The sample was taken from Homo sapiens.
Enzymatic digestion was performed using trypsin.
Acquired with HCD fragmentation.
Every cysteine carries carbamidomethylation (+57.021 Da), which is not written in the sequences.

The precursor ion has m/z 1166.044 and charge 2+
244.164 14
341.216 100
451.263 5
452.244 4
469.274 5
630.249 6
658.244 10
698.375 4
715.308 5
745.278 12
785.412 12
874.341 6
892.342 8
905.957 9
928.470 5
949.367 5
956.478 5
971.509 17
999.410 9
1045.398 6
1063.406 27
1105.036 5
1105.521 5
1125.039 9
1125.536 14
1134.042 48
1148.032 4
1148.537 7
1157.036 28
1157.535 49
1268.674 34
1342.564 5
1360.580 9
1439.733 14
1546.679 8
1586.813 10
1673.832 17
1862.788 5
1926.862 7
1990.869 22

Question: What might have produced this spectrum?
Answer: {"[Acetyl]-M[Oxidation]ETTHSFGNPSISVSTQQPPK": 0.99}

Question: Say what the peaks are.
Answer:
ion	m/z
y2	244.16
y3	341.22
y4	469.27
y6	698.38
y7	785.41
y9	971.51
y12	1268.67
y14	1439.73
y15	1586.81
y16	1673.83
y17^2	905.96
y18^2	956.48
b5	658.24
b6	745.28
b7	892.34
b8	949.37
b9	1063.41
b12	1360.58
b14	1546.68
b17	1862.79
b18	1990.87
y4-H2O	451.26
y4-NH3	452.24
b7-H2O	874.34
b9-CH4SO	999.41
b9-H2O	1045.40
b12-H2O	1342.56
b13-H2O^2	715.31
b18-CH4SO	1926.86
a5	630.25
p-CH4SO^2	1134.04
p-H2O^2	1157.04
p-NH3^2	1157.54